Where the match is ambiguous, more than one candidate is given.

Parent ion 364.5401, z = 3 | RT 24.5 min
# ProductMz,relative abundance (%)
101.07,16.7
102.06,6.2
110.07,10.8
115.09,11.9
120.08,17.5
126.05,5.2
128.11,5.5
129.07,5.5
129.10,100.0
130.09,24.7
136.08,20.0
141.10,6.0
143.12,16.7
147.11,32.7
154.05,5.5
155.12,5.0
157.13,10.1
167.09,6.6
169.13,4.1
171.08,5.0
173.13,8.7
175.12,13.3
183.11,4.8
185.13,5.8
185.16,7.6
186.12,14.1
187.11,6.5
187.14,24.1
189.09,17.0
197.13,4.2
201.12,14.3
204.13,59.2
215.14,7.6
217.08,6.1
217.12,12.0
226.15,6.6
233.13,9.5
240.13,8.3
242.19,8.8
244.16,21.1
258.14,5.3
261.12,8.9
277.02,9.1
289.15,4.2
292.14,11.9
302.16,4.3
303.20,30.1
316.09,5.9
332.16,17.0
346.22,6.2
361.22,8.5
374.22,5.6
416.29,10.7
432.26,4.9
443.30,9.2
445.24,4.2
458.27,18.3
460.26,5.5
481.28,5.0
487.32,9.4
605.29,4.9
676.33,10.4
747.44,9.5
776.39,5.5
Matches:
1) SEKPYALVGK (confidence 99%)
Modified residues: none
Mass error: -3.5 ppm
Matched intensity: 53%
Bonds covered: 7 of 9
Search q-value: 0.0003
Peaks accounted for:
  129.10 y(1)-H2O
  204.13 y(2)
  147.11 y(1)
  303.20 y(3)
  130.09 y(1)-NH3
  244.16 y(5)²⁺
  136.08 immonium Y
  332.16 internal-PYA
  189.09 a(2)
  186.12 y(2)-H2O
  416.29 y(4)
  676.33 b(6)
  747.44 y(7)
  487.32 y(5)
  187.11 y(2)-NH3
  102.06 immonium E
  217.08 b(2)
  374.22 y(7)²⁺
  460.26 internal-KPYA
  605.29 b(5)
  445.24 internal-PYAL

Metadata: Protease for the digest: trypsin. Spectra were recorded on Q Exactive using HCD fragmentation.